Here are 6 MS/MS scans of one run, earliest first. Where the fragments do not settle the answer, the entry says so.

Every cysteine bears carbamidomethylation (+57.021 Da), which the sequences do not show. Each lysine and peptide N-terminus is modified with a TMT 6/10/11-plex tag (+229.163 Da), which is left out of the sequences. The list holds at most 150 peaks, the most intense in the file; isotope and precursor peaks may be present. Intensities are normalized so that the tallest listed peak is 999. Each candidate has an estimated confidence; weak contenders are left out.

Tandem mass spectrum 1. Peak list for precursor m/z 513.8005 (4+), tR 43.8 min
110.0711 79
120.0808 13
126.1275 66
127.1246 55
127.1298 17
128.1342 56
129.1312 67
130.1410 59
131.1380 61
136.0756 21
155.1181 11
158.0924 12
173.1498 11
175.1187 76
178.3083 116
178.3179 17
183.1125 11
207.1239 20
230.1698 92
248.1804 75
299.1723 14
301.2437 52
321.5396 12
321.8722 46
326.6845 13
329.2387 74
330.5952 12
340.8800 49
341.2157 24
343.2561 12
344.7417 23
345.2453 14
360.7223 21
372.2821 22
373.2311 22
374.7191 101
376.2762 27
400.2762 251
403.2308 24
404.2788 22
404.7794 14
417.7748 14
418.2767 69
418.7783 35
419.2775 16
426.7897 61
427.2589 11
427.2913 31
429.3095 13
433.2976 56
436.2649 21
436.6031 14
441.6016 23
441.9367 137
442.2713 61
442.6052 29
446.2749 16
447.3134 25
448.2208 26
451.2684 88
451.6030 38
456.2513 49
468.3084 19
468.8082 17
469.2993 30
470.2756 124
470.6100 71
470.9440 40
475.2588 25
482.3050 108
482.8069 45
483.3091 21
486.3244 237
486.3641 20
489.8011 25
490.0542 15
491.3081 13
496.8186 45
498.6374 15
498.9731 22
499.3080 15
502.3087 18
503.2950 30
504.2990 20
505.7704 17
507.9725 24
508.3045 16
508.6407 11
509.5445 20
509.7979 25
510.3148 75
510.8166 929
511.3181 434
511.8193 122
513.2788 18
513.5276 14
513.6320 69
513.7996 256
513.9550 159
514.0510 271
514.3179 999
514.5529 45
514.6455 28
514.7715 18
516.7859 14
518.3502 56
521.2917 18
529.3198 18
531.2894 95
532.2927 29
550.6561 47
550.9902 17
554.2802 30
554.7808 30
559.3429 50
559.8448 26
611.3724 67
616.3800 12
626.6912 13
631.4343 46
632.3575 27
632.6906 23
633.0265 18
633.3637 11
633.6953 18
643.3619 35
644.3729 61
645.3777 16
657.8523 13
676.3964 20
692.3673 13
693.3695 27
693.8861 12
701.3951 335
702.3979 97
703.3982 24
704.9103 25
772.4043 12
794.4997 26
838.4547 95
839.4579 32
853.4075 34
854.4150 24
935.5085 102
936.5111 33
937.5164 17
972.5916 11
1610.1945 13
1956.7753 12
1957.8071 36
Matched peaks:
175.1187  y1 +R
403.2308  y3 +VE
531.2894  y4 +Q
644.3729  y5 +I
701.3951  y6 +G
838.4547  y7 +H
935.5085  y8 +P
516.7859  y9++ +P
344.7417  b2++ +KT
418.2767  b3++ +F
482.3050  b4++ +Q
510.8166  b5++ +G
559.3429  b6++ +P
676.3964  b8++ +PH
451.2684  b8+++
704.9103  b9++ +G
470.2756  b9+++
507.9725  b10+++ +I
550.6561  b11+++ +Q
626.6912  b13+++ +VE
158.0924  y1-NH3
513.2788  y4-H2O
502.3087  b5-NH3++
509.5445  precursor-NH3++++
513.7996  precursor++++
299.1723  internal-GIQ
110.0711  Imm-H
120.0808  Imm-F
230.1698  intact tag
126.1275  reporter
127.1246  reporter
127.1298  reporter
128.1342  reporter
129.1312  reporter
130.1410  reporter
131.1380  reporter
345.2453  b2++ 13C
418.7783  b3++ 13C
419.2775  b3++ 13C2
451.6030  b8+++ 13C
470.6100  b9+++ 13C
470.9440  b9+++ 13C2
482.8069  b4++ 13C
483.3091  b4++ 13C2
508.3045  b10+++ 13C
508.6407  b10+++ 13C2
509.7979  precursor-NH3++++ 13C
511.3181  b5++ 13C
511.8193  b5++ 13C2
514.0510  precursor++++ 13C
532.2927  y4 13C
550.9902  b11+++ 13C
559.8448  b6++ 13C
645.3777  y5 13C
702.3979  y6 13C
703.3982  y6 13C2
839.4579  y7 13C
936.5111  y8 13C
937.5164  y8 13C2
Ranked matches:
#1 KTFQGPPHGIQVER - 99%
Calculated mass: 2051.1682 Da
Precursor error: +2.3 ppm
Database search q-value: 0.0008

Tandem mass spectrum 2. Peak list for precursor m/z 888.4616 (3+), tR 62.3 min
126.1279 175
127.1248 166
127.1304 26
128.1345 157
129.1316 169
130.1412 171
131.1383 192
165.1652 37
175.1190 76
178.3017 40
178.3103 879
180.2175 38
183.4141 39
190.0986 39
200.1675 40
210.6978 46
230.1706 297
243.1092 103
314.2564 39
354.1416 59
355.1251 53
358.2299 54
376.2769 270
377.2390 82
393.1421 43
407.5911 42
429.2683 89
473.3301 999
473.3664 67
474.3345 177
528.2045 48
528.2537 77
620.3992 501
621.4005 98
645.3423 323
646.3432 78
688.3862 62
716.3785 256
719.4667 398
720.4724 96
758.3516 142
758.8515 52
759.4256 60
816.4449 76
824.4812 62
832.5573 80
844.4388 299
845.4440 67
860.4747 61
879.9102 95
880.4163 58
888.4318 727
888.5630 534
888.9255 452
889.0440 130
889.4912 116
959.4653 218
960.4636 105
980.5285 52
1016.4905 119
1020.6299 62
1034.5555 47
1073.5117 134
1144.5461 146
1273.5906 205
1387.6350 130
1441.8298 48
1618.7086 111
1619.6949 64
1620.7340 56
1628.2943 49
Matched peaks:
376.2769  y1 +K
473.3301  y2 +P
620.3992  y3 +F
719.4667  y4 +V
832.5573  y5 +I
1020.6299  y7 +ST
358.2299  b2 +GA
429.2683  b3 +A
645.3423  b5 +SE
716.3785  b6 +A
844.4388  b7 +Q
959.4653  b8 +N[+0.9840]
1016.4905  b9 +G
1073.5117  b10 +G
1144.5461  b11 +A
1273.5906  b12 +E
1387.6350  b13 +N
688.3862  a6
816.4449  a7
243.1092  internal-NQ
230.1706  intact tag
126.1279  reporter
127.1248  reporter
127.1304  reporter
128.1345  reporter
129.1316  reporter
130.1412  reporter
131.1383  reporter
474.3345  y2 13C
621.4005  y3 13C
646.3432  b5 13C
720.4724  y4 13C
845.4440  b7 13C
960.4636  b8 13C
Ranked matches:
#1 GAASEAQN[+0.9840]GGAENQQSTIVFPK - 99%
Calculated mass: 2662.3604 Da
Precursor error: +1.0 ppm
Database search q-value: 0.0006

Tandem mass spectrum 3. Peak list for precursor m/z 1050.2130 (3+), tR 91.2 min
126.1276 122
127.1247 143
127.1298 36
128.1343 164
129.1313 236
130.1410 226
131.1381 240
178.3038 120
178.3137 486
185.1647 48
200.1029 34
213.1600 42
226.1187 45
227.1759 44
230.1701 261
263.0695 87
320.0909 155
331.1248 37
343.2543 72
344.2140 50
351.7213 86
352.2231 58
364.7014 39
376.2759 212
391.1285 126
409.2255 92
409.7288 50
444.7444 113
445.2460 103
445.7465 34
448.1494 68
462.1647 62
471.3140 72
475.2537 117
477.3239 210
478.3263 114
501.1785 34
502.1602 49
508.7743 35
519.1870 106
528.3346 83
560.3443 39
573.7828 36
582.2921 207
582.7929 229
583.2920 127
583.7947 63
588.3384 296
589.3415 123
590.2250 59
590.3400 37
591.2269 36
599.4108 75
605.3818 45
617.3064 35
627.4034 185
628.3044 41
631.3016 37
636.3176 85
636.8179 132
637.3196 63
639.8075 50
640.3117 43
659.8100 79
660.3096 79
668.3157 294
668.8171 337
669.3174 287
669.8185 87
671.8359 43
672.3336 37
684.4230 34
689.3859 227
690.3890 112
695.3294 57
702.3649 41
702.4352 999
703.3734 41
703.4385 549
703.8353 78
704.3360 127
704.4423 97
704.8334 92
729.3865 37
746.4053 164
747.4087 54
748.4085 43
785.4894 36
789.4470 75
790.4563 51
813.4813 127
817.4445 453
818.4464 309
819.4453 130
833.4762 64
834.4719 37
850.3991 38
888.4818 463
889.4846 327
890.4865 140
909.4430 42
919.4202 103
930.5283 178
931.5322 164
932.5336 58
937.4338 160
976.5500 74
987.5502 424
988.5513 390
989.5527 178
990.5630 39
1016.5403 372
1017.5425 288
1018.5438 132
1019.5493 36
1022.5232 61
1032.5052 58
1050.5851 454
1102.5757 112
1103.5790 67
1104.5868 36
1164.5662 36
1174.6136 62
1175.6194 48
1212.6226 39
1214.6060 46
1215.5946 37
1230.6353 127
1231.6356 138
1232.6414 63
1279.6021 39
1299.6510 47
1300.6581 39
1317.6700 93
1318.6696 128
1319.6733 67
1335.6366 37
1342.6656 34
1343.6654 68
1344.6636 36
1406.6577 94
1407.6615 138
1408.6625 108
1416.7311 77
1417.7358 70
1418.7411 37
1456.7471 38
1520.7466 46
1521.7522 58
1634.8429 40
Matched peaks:
376.2759  y1 +K
477.3239  y2 +T
605.3818  y3 +Q
702.4352  y4 +P
351.7213  y4++
833.4762  y5 +M
930.5283  y6 +P
987.5502  y7 +G
1102.5757  y8 +D
1230.6353  y10 +GA
1317.6700  y11 +S
1416.7311  y12 +V
344.2140  b1 +N
475.2537  b2 +M
588.3384  b3 +I
689.3859  b4 +T
746.4053  b5 +G
817.4445  b6 +A
888.4818  b7 +A
1016.5403  b8 +Q
1406.6577  b12
684.4230  y4-H2O
1212.6226  y10-H2O
1299.6510  y11-H2O
729.3865  b5-NH3
1214.6060  b10-CH4SO
1342.6656  b12-CH4SO
560.3443  a3
789.4470  a6
988.5513  a8
185.1647  internal-LV-CO
200.1029  internal-AQ
213.1600  internal-LV
226.1187  internal-PQ
227.1759  internal-IL
263.0695  internal-M[+15.9949]D
320.0909  internal-M[+15.9949]DG
331.1248  internal-SGAD
391.1285  internal-QM[+15.9949]D
448.1494  internal-QM[+15.9949]DG
462.1647  internal-AQM[+15.9949]D
230.1701  intact tag
126.1276  reporter
127.1247  reporter
127.1298  reporter
128.1343  reporter
129.1313  reporter
130.1410  reporter
131.1381  reporter
352.2231  y4++ 13C
478.3263  y2 13C
589.3415  b3 13C
590.3400  b3 13C2
690.3890  b4 13C
703.4385  y4 13C
704.4423  y4 13C2
747.4087  b5 13C
748.4085  b5 13C2
790.4563  a6 13C
818.4464  b6 13C
819.4453  b6 13C2
889.4846  b7 13C
890.4865  b7 13C2
931.5322  y6 13C
932.5336  y6 13C2
989.5527  a8 13C
990.5630  a8 13C2
1017.5425  b8 13C
1018.5438  b8 13C2
1019.5493  b8 13C3
1103.5790  y8 13C
1104.5868  y8 13C2
1231.6356  y10 13C
1232.6414  y10 13C2
1300.6581  y11-H2O 13C
1318.6696  y11 13C
1319.6733  y11 13C2
1343.6654  b12-CH4SO 13C
1344.6636  b12-CH4SO 13C2
1407.6615  b12 13C
1408.6625  b12 13C2
1417.7358  y12 13C
1418.7411  y12 13C2
Ranked matches:
#1 NMITGAAQM[+15.9949]DGAILVVSGADGPMPQTK at M+1 - 85%
Calculated mass: 3146.6180 Da

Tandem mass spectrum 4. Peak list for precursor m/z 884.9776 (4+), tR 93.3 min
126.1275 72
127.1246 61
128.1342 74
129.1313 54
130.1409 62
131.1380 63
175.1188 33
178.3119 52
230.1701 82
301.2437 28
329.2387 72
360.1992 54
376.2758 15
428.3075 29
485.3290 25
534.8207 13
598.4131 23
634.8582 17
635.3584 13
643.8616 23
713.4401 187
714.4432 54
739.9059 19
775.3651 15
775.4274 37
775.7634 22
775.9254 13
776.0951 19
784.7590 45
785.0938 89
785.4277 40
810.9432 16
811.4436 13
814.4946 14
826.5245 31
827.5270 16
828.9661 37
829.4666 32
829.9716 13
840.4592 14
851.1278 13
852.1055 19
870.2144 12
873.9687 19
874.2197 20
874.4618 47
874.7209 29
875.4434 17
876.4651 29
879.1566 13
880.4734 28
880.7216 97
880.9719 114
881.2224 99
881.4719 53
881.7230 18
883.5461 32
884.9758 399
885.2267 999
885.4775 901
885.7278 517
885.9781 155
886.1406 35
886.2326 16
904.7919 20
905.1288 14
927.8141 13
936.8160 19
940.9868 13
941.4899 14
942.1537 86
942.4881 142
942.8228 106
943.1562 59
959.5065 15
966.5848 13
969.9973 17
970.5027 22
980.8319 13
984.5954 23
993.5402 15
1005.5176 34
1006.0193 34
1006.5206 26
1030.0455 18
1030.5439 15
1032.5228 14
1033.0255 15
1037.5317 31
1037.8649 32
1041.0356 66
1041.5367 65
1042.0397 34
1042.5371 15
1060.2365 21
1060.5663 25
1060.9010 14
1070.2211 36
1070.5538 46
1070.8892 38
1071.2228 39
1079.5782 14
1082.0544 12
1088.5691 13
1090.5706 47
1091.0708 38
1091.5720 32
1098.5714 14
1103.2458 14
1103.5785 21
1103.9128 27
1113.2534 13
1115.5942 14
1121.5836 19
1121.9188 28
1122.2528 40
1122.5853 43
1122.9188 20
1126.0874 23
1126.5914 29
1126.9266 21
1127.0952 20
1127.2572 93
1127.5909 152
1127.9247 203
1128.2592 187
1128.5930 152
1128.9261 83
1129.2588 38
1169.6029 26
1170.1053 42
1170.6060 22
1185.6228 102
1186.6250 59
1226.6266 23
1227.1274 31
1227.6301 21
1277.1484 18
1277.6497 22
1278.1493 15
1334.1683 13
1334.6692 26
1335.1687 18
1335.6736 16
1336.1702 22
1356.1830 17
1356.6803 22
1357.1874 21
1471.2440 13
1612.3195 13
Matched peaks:
175.1188  y1 +R
360.1992  y3 +GQ
775.3651  y7
1088.5691  y10 +TIV
1185.6228  y11 +P
828.9661  y14++ +GGK
969.9973  y16++ +ME[+21.9819]
1005.5176  y17++ +A
1041.0356  y18++ +A
1090.5706  y19++ +V
1126.0874  y20++ +A
1169.6029  y21++ +S
1226.6266  y22++ +N
1277.1484  y23++ +T
1356.1830  y25++ +GT
942.1537  y26+++ +L
1070.2211  y30+++
329.2387  b1 +V
428.3075  b2 +V
485.3290  b3 +G
598.4131  b4 +I
713.4401  b5 +D
826.5245  b6 +L
984.5954  b8 +GT
970.5027  y9-NH3
1032.5228  y18-NH3++
1082.0544  y19-NH3++
966.5848  b8-H2O
301.2437  a1
880.4734  precursor-H2O++++
880.7216  precursor-NH3++++
884.9758  precursor++++
230.1701  intact tag
126.1275  reporter
127.1246  reporter
128.1342  reporter
129.1313  reporter
130.1409  reporter
131.1380  reporter
714.4432  b5 13C
827.5270  b6 13C
829.4666  y14++ 13C
829.9716  y14++ 13C2
880.9719  precursor-NH3++++ 13C
881.2224  precursor-NH3++++ 13C2
881.4719  precursor-NH3++++ 13C3
885.2267  precursor++++ 13C
885.4775  precursor++++ 13C2
885.7278  precursor++++ 13C3
942.4881  y26+++ 13C
942.8228  y26+++ 13C2
943.1562  y26+++ 13C3
1006.0193  y17++ 13C
1006.5206  y17++ 13C2
1033.0255  y18-NH3++ 13C
1041.5367  y18++ 13C
1042.0397  y18++ 13C2
1042.5371  y18++ 13C3
1070.5538  y30+++ 13C
1070.8892  y30+++ 13C2
1071.2228  y30+++ 13C3
1091.0708  y19++ 13C
1091.5720  y19++ 13C2
1126.5914  y20++ 13C
1127.0952  y20++ 13C2
1170.1053  y21++ 13C
1170.6060  y21++ 13C2
1186.6250  y11 13C
1227.1274  y22++ 13C
1227.6301  y22++ 13C2
1277.6497  y23++ 13C
1278.1493  y23++ 13C2
1356.6803  y25++ 13C
1357.1874  y25++ 13C2
Ranked matches:
#1 VVGIDLGTTNSAVAAMEGGKPTIVTNAEGQR with a sodium ion in place of a proton (+21.982 Da) (unlocalised) - 90%

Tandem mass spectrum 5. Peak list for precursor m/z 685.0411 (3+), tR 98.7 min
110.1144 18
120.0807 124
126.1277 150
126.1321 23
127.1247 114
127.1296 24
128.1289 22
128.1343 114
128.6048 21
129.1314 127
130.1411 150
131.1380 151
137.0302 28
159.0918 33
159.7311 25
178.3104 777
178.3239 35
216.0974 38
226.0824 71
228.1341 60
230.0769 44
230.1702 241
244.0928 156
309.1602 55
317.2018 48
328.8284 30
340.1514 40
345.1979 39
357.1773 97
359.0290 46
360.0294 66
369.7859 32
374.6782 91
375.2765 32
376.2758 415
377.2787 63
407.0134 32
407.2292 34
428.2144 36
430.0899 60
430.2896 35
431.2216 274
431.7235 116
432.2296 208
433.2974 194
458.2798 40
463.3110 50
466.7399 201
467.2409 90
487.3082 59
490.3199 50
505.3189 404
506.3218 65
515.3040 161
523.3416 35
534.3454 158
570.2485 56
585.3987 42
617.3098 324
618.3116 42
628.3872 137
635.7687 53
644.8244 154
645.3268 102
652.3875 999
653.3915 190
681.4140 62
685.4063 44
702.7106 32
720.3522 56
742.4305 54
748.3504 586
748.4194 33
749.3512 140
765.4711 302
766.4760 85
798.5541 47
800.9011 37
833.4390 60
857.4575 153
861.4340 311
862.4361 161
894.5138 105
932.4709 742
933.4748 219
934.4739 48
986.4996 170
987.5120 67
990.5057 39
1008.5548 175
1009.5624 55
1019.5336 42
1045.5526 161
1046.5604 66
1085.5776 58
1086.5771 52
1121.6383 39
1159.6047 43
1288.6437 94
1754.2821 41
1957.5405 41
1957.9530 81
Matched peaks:
376.2758  y1 +K
505.3189  y2 +E
652.3875  y3 +F
765.4711  y4 +I
894.5138  y5 +E
1008.5548  y6 +N
1121.6383  y7 +I
317.2018  b1 +S
617.3098  b4 +N[+0.9840]GQ
748.3504  b5 +M
861.4340  b6 +L
932.4709  b7 +A
1045.5526  b8 +I
1159.6047  b9 +N
1288.6437  b10 +E
487.3082  y2-H2O
720.3522  a5
833.4390  a6
216.0974  internal-NE-CO
226.0824  internal-NE-H2O
228.1341  internal-IN
244.0928  internal-NE
357.1773  internal-INE
428.2144  internal-AINE
120.0807  Imm-F
230.1702  intact tag
126.1277  reporter
126.1321  reporter
127.1247  reporter
127.1296  reporter
128.1289  reporter
128.1343  reporter
129.1314  reporter
130.1411  reporter
131.1380  reporter
377.2787  y1 13C
506.3218  y2 13C
618.3116  b4 13C
653.3915  y3 13C
749.3512  b5 13C
766.4760  y4 13C
862.4361  b6 13C
933.4748  b7 13C
934.4739  b7 13C2
1009.5624  y6 13C
1046.5604  b8 13C
Ranked matches:
#1 SN[+0.9840]GQMLAINEIFEK - 98%
Calculated mass: 2052.0967 Da
Precursor error: +2.3 ppm
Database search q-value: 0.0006

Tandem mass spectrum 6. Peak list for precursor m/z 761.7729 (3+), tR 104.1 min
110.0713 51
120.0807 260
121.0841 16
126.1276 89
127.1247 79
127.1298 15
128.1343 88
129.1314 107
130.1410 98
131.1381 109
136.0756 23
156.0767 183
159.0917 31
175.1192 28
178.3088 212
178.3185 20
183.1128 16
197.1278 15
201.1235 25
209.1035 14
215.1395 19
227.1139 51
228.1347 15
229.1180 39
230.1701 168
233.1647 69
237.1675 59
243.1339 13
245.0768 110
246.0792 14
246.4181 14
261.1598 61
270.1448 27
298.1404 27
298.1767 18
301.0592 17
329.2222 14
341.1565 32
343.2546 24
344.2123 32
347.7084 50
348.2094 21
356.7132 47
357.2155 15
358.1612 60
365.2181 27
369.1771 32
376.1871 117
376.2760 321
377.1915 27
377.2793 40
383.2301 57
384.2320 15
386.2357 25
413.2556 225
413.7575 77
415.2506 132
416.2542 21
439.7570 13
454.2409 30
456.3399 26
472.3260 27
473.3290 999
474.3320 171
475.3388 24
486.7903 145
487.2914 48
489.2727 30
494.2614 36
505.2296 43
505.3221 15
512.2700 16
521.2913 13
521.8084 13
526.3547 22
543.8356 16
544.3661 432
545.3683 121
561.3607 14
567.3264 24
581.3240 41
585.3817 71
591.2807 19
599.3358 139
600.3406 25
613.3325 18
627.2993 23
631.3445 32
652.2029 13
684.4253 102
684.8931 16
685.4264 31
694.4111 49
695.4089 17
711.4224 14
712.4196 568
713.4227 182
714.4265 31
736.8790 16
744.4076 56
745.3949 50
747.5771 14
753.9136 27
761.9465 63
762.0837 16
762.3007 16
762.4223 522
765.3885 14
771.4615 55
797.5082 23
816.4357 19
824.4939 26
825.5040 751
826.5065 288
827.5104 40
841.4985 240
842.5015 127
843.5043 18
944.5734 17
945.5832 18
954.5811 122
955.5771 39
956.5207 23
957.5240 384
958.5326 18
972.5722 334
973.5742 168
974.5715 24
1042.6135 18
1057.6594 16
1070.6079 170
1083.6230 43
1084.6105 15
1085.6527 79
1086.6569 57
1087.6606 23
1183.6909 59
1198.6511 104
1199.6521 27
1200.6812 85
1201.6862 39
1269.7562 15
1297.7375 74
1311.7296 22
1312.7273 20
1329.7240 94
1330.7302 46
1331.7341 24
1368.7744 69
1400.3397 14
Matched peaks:
376.2760  y1 +K
473.3290  y2 +P
237.1675  y2++
544.3661  y3 +A
841.4985  y6 +D[-18.0106]SI
954.5811  y7 +I
1083.6230  y8 +E
1198.6511  y9 +D
1311.7296  y10 +I
344.2123  b1 +N
415.2506  b2 +A
599.3358  b4 +PS
712.4196  b5 +I
825.5040  b6 +I
972.5722  b7 +F
1085.6527  b8 +I
1200.6812  b9 +D
1329.7240  b10 +E
526.3547  y3-H2O
581.3240  b4-H2O
694.4111  b5-H2O
684.4253  a5
797.5082  a6
944.5734  a7
1057.6594  a8
183.1128  internal-SI-H2O
201.1235  internal-SI
215.1395  internal-EI-CO
229.1180  internal-ID
233.1647  internal-IF-CO
243.1339  internal-EI
245.0768  internal-DE
261.1598  internal-IF
298.1404  internal-ID[-18.0106]S
298.1767  internal-PSI
358.1612  internal-IDE
369.1771  internal-D[-18.0106]SIA
376.1871  internal-FID
489.2727  internal-IFID
505.2296  internal-FIDE
120.0807  Imm-F
230.1701  intact tag
126.1276  reporter
127.1247  reporter
127.1298  reporter
128.1343  reporter
129.1314  reporter
130.1410  reporter
131.1381  reporter
121.0841  Imm-F 13C
246.0792  internal-DE 13C
377.1915  internal-FID 13C
377.2793  y1 13C
416.2542  b2 13C
474.3320  y2 13C
475.3388  y2 13C2
545.3683  y3 13C
600.3406  b4 13C
685.4264  a5 13C
695.4089  b5-H2O 13C
713.4227  b5 13C
714.4265  b5 13C2
826.5065  b6 13C
827.5104  b6 13C2
842.5015  y6 13C
843.5043  y6 13C2
945.5832  a7 13C
955.5771  y7 13C
973.5742  b7 13C
974.5715  b7 13C2
1086.6569  b8 13C
1087.6606  b8 13C2
1199.6521  y9 13C
1201.6862  b9 13C
1312.7273  y10 13C
1330.7302  b10 13C
1331.7341  b10 13C2
Ranked matches:
#1 NAPSIIFIDEID[-18.0106]SIAPK - 60%
#2 NAPSIIFIDEIDS[-18.0106]IAPK - 30%
Positional isomers that this scan does not fully resolve.

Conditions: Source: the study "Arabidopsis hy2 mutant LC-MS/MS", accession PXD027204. Sample origin: Arabidopsis thaliana. The study asks how the phytochromobilin synthase gene HY2 takes part in the salt stress response of Arabidopsis. Seedlings of wild type (Col-4) and the hy2 mutant were treated with 200 mM NaCl or water (mock) for 5 h. Proteins were compared by TMT6-labelled quantitative proteomics with peptide pre-fractionation. Sample conditions: strain: Col-4; material: seedlings; genotype: wild type; medium: half-strength Murashige and Skoog, 1% sucrose, agar; fraction: 5. Digestion protease: trypsin. MS2 spectra: HCD, acquired on Orbitrap Fusion Lumos.